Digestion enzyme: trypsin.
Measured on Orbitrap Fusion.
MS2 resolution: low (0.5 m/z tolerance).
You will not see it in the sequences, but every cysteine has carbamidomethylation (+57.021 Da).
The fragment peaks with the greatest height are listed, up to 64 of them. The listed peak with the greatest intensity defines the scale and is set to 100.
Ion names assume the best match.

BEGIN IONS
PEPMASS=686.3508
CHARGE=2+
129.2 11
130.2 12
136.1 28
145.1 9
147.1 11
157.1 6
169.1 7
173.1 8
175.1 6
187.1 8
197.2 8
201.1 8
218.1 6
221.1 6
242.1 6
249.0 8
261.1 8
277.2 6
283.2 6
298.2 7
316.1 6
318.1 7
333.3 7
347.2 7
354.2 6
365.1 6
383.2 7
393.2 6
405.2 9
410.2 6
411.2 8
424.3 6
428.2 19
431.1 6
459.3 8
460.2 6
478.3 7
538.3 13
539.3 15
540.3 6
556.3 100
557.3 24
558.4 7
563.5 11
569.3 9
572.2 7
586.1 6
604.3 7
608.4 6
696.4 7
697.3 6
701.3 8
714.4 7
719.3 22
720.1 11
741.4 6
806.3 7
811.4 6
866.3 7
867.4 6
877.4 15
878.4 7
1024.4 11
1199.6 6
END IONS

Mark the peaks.
129.2 y1-H2O, 136.1 Imm-Y, 145.1 a2, 147.1 y1, 173.1 b2, 261.1 y2, 318.1 b3-H2O, 365.1 a4, 393.2 b4, 459.3 y4, 478.3 a5, 538.3 y5-H2O, 539.3 y5-NH3, 540.3 y5-NH3 M+1, 556.3 y5, 557.3 y5 M+1, 701.3 y6-H2O, 719.3 y6, 866.3 y7, 1199.6 y10

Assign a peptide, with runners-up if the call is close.
* TAYGLFYPPTNK (0.99)

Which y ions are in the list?
y1, y2, y4, y5, y6, y7 and y10.

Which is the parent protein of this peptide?
Peptidase S9, prolyl oligopeptidase active site region (Tery_1371, Q115Z2), residues 384 to 395.

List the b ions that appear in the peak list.
b2 and b4.